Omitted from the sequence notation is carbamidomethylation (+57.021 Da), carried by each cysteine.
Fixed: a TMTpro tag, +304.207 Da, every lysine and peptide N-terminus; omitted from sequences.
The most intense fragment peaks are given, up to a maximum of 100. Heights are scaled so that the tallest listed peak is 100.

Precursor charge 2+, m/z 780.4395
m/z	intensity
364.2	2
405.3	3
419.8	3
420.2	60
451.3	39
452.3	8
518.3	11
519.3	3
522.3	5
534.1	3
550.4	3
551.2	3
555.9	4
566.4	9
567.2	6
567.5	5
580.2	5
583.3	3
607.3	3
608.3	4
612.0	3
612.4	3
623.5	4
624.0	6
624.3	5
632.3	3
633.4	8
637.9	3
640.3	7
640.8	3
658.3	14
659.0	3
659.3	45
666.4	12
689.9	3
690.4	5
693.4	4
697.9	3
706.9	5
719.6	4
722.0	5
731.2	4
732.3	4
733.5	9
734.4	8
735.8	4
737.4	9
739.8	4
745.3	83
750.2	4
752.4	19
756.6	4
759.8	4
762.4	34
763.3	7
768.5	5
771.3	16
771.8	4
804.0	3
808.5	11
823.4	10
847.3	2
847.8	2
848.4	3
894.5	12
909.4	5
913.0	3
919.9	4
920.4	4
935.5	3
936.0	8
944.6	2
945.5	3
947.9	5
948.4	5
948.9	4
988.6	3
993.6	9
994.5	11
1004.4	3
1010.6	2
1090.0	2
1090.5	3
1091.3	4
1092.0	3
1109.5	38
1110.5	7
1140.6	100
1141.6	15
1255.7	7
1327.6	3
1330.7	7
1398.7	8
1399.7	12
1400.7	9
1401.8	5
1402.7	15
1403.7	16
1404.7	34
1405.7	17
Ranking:
1. DFVAAWDK, 0.99
Chemical formula: C61[13C]14H112N12[15N]4O19
Calculated mass: 1558.8641 Da
Precursor mass error: +0.2 ppm
Bond coverage: 7 of 7
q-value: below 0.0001
Organism: Streptomyces formicae
Observed mass: 1558.864 Da
Order not shown by the fragments: none
Marked peaks:
420.2: b1
451.3: y1
452.3: y1 M+1
566.4: y2
666.4: b3
737.4: b4
752.4: y3
771.3: p-H2O++
808.5: b5
823.4: y4
894.5: y5
993.6: y6
994.5: b6
1109.5: b7
1110.5: b7 M+1
1140.6: y7
1141.6: y7 M+1

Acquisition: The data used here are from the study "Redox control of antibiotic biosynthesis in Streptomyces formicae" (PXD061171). The biological material was derived from Streptomyces formicae. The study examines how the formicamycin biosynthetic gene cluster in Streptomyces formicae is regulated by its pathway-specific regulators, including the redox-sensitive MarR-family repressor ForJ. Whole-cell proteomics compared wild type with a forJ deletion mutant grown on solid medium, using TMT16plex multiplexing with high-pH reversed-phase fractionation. Sample conditions: material: whole-cell biomass; medium: SFM agar; time: 5 days growth. The proteins underwent trypsin digestion. Precursors were fragmented using CID; instrument: Orbitrap Eclipse. Expect fragment mass errors of up to 0.5 m/z.